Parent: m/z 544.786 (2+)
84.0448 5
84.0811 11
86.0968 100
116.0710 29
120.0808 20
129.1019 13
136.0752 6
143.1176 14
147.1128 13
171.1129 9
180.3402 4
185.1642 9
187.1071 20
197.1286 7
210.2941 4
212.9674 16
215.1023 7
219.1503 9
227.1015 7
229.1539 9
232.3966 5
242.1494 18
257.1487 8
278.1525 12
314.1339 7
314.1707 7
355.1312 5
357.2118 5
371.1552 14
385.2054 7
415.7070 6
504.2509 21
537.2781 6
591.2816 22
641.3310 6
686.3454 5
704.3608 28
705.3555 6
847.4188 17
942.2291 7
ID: SPSLLSEPMK
P(correct): 98%
Elemental formula: C47H81N11O16S
Calculated monoisotopic mass: 1087.5583 Da
Intensity explained: 47%
Bonds covered: 5 of 9
Measured neutral mass: 1087.557 Da
Order not shown by the fragments: S1-L4, E7-P8
Fragment assignments:
84.0448 → imm(E-H2O)
84.0811 → imm(K-NH3)
86.0968 → imm(L/I)
129.1019 → y1-H2O
147.1128 → y1
278.1525 → y2
314.1339 → int SEP
357.2118 → a4
385.2054 → b4
504.2509 → y4
591.2816 → y5
686.3454 → y6-H2O
704.3608 → y6

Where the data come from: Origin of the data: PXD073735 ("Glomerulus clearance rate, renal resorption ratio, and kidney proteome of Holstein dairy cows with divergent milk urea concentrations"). In terms of species, the sample is from Bos taurus. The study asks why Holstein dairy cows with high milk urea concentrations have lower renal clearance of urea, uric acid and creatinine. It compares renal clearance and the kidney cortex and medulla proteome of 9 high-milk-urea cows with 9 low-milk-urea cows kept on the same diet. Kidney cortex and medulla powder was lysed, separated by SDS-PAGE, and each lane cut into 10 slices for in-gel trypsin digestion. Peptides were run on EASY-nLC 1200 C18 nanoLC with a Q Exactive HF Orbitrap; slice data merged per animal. Conditions of this sample: strain: German Holstein; material: kidney cortex and medulla; medium: total mixed ration, 15% crude protein. Proteolytic enzyme: trypsin. Recorded on Q Exactive HF.